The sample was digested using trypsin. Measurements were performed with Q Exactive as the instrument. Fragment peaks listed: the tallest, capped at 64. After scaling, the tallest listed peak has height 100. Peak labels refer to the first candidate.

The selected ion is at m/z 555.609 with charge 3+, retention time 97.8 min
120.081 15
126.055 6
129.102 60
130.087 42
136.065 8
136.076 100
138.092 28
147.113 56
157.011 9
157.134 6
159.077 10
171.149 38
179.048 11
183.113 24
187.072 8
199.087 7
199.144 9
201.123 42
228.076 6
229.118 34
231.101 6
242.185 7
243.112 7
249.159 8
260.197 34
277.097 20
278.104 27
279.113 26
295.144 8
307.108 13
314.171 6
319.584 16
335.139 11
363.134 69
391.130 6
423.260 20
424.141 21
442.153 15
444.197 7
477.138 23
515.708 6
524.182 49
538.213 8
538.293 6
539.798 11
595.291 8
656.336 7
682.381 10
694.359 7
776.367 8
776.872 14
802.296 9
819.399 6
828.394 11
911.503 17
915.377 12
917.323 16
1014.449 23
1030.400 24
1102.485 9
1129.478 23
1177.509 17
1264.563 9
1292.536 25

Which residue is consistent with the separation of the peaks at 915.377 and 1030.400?
The gap amounts to 115.023; the matching residue is aspartate (D) at residue mass 115.027.

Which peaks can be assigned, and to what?
147.11 [y1]; 260.20 [y2]; 423.26 [y3]; 539.80 [y9++]; 776.37 [y14++]; 229.12 [b2]; 915.38 [b9]; 1030.40 [b10]; 515.71 [b10++]; 129.10 [y1-H2O]; 130.09 [y1-NH3]; 242.19 [y2-H2O]; 201.12 [a2]; 136.08 [Y immonium]; 776.87 [y14++ isotope]

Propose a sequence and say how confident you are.
  IDADGDGRDDLVYIK [99%]

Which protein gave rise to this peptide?
FG-GAP repeat protein, putative (AFUA_1G04130, Q4WK08, Aspergillus fumigatus), residues 107 to 121.

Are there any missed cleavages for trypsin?
missed=1; after R8.

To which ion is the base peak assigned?
m/z 136.076 is Y immonium: the immonium ion of tyrosine.

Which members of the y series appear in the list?
y1, y2, y3, y9 and y14.